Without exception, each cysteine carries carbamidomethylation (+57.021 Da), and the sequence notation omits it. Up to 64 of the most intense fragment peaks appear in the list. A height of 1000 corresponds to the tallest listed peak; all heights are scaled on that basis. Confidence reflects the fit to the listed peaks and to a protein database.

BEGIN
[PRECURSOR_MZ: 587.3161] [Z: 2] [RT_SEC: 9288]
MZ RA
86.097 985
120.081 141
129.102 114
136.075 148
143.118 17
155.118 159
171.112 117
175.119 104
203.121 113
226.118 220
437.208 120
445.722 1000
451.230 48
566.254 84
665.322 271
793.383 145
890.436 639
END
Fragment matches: y_1+ +R 175.119, y_3+ +FE 451.230, y_4+ +D 566.254, y_5+ +V 665.322, y_6+ +Q 793.383, y_7+ +P 890.436, y_7++ 445.722, b_2+ +LG 171.112, y_7-NH3++ 437.208, a_2+ 143.118, int PQ 226.118, imm(L/I) 86.097, imm(F) 120.081
Peptide: LGLPQVDFER, probability 99%
PTMs: none; Formula: C53H84N14O16; Calculated monoisotopic mass: 1172.6190 Da; Bond coverage: 7 of 9; Source protein: GTP pyrophosphokinase (relA, Q88MB8); Location: 529-538; Order not shown by the fragments: L1-G2, F8-E9

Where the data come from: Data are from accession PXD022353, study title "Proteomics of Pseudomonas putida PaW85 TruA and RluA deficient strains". Derived from Pseudomonas putida KT2440. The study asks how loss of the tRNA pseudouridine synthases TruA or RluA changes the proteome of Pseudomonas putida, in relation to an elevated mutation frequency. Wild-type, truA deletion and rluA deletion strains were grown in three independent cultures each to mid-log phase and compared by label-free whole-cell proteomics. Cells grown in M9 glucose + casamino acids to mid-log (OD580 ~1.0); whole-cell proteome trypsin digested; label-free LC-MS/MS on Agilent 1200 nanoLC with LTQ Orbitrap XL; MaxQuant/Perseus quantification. Recorded for this sample: strain: PaW85 (KT2440 isogenic); material: whole cells; genotype: wild type; medium: M9 glucose + casamino acids; time: mid-log phase. The protease here was trypsin. MS used: LTQ Orbitrap XL.